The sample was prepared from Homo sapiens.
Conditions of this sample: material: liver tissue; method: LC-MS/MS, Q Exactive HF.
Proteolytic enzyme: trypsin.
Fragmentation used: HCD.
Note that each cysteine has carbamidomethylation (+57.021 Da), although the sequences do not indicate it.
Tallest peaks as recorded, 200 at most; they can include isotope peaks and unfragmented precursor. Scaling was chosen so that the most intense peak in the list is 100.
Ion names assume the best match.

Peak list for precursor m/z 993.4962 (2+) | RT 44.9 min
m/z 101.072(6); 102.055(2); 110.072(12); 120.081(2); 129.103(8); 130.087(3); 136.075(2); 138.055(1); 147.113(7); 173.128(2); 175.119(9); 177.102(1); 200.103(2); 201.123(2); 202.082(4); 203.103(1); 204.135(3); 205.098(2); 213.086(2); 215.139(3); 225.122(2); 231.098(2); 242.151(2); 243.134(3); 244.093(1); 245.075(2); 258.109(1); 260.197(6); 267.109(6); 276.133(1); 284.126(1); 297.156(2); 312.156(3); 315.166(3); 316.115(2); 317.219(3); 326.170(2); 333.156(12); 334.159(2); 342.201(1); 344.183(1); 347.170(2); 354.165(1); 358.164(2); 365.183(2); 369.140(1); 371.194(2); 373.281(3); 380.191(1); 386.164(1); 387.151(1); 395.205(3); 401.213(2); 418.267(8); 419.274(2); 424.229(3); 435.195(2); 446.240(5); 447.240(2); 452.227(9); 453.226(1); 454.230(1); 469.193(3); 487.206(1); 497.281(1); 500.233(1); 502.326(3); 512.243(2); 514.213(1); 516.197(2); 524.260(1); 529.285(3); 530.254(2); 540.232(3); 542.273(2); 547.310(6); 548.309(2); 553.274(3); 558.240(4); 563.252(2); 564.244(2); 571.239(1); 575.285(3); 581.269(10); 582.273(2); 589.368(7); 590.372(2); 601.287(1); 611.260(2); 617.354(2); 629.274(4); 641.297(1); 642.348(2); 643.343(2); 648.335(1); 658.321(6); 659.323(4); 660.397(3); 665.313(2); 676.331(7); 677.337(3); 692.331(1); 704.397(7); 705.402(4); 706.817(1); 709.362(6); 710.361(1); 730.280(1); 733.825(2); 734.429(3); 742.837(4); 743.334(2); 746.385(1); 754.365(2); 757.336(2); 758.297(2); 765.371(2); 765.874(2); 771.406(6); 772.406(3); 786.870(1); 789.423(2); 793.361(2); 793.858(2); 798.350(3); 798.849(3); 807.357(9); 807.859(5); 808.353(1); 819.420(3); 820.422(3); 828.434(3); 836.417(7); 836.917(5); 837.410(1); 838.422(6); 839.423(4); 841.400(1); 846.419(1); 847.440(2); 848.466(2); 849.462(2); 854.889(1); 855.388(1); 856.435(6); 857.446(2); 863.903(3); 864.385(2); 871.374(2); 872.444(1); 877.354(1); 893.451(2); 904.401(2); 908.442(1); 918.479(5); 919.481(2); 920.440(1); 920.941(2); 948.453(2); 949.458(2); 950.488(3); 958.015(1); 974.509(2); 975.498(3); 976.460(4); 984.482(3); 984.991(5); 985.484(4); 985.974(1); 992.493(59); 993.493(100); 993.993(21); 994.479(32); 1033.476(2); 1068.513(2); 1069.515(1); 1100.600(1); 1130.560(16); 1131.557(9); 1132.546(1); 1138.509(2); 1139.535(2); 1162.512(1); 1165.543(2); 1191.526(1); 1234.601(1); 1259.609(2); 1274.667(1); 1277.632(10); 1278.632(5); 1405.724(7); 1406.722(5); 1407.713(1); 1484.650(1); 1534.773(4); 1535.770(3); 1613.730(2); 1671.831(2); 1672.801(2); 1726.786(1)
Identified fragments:
147.113,y1+
260.197,y2+
373.281,y3+
502.326,y4+
617.354,y5+
746.385,y6+
847.440,y7+
918.479,y8+
1130.560,y10+
1277.632,y11+
1405.724,y12+
1534.773,y13+
1671.831,y14+
836.417,y14++
202.082,b2+
315.166,b3+
452.227,b4+
581.269,b5+
709.362,b6+
856.435,b7+
1068.513,b9+
1139.535,b10+
1484.650,b13+
742.837,b13++
1613.730,b14+
807.357,b14++
1726.786,b15+
863.903,b15++
920.440,b16++
129.103,y1-H2O+
130.087,y1-NH3+
1259.609,y11-H2O+
297.156,b3-H2O+
435.195,b4-NH3+
563.252,b5-H2O+
564.244,b5-NH3+
692.331,b6-NH3+
838.422,b7-H2O+
733.825,b13-H2O++
798.350,b14-H2O++
854.889,b15-H2O++
424.229,a4+
553.274,a5+
828.434,a7+
984.482,p-H2O++
984.991,p-NH3++
993.493,p++
173.128,SI-CO internal
201.123,SI internal
203.103,TE-CO internal
213.086,PD internal
215.139,EL-CO internal
225.122,EL-H2O internal
231.098,TE internal
243.134,EL internal
245.075,ED internal
267.109,HE internal
284.126,PDA internal
358.164,DEL internal
380.191,IHE internal
395.205,HEK internal
487.206,EDEL internal
514.213,PDATE internal
542.273,HEKF internal
102.055,Imm-E
110.072,Imm-H
120.081,Imm-F
453.226,b4+ 13C
582.273,b5+ 13C
710.361,b6+ 13C
743.334,b13++ 13C
798.849,b14-H2O++ 13C
807.859,b14++ 13C
808.353,b14++ 13C2
836.917,y14++ 13C
839.423,b7-H2O+ 13C
855.388,b15-H2O++ 13C
919.481,y8+ 13C
920.941,b16++ 13C
985.484,p-NH3++ 13C
993.993,p++ 13C
1069.515,b9+ 13C
1131.557,y10+ 13C
1278.632,y11+ 13C
1406.722,y12+ 13C
1407.713,y12+ 13C2
1535.770,y13+ 13C
Suggested sequence: NSIHEKFPDATEDELLK (confidence 99%)
Modified residues: none; Elemental formula: C87H136N22O31; Matched intensity: 53%; Backbone bonds with an ion: 14 of 16; Protein match: Ras GTPase-activating-like protein IQGAP2 (IQGAP2, Q13576); Location: 1082-1098; Taxon: Homo sapiens; Neutral mass: 1984.978 Da; Stretches of unproven order: N1-S2, P8-D9